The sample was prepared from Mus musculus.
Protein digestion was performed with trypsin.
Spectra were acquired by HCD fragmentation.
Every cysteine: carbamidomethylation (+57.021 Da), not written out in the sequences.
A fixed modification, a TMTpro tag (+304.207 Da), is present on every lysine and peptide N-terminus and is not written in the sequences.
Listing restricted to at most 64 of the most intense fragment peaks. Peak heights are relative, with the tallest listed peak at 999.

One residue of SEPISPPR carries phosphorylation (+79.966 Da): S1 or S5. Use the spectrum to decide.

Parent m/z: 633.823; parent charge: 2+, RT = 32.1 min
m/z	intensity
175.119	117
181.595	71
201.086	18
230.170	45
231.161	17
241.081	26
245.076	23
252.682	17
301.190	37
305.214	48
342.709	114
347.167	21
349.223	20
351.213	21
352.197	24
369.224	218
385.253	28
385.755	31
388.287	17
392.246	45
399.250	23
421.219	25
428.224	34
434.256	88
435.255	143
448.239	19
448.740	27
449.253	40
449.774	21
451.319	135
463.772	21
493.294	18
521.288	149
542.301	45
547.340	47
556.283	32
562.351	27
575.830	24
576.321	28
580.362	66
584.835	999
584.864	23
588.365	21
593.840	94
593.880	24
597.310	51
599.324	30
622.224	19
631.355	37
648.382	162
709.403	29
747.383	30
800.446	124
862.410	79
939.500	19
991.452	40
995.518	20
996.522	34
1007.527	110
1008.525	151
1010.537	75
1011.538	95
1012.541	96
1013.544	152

Result: site S5, SEPIS(+79.97)PPR. ion(s): b1 at 392.246 and b2 at 521.288 | fits: S5 | does not fit: S1.

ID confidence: 99%
Assigned peaks: y1 = 175.119 | cleaved tag = 305.214 | y3-18 = 351.213 | y3-17 = 352.197 | y3 = 369.224 | b1 = 392.246 | a2 = 493.294 | b2 = 521.288 | precursor-98(2+) = 584.835 | y6-98 = 648.382 | b5-98 = 800.446